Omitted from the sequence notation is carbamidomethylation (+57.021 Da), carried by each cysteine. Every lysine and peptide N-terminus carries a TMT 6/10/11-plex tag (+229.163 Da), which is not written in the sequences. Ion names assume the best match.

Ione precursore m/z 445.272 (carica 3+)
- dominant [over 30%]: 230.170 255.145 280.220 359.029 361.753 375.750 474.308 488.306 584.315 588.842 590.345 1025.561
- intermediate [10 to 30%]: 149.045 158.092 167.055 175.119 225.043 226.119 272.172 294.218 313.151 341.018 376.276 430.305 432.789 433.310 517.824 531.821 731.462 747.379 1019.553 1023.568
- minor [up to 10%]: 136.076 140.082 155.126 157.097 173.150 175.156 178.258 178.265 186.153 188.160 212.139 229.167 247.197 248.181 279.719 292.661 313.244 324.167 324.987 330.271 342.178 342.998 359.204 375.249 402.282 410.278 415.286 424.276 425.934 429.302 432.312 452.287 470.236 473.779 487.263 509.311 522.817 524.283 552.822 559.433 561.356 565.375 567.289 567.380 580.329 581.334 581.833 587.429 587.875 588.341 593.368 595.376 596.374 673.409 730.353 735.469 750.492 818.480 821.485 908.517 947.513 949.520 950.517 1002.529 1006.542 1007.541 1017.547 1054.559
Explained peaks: imm. Y 136.076 | y(1)-NH3 158.092 | y(1) 175.119 | whole tag 230.170 | y(2)-NH3 255.145 | y(2) 272.172 | y(5) 2+ 292.661 | b(1) 2+ 294.218 | internal PQS 313.151 | y(3)-NH3 342.178 | y(3) 359.204 | b(2) 2+ 375.750 | b(3) 2+ 424.276 | y(4)-NH3 470.236 | y(4) 487.263 | b(4) 2+ 488.306 | b(5)-H2O 2+ 522.817 | b(5) 2+ 531.821 | a(1) 559.433 | y(5)-NH3 567.289 | y(5) 584.315 | b(1) 587.429 | y(6)-NH3 730.353 | y(6) 747.379 | b(2) 750.492
First choice: KYPQSPR 0.99
Mods: only the fixed ones; Monoisotopic mass: 1332.7920 Da; Backbone bonds with an ion: 6 of 6; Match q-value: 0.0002

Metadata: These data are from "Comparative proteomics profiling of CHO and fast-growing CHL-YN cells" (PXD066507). This one is from Cricetulus griseus. Protein digestion was performed with trypsin. Tandem mass spectra were obtained on Orbitrap Fusion Lumos by means of HCD fragmentation.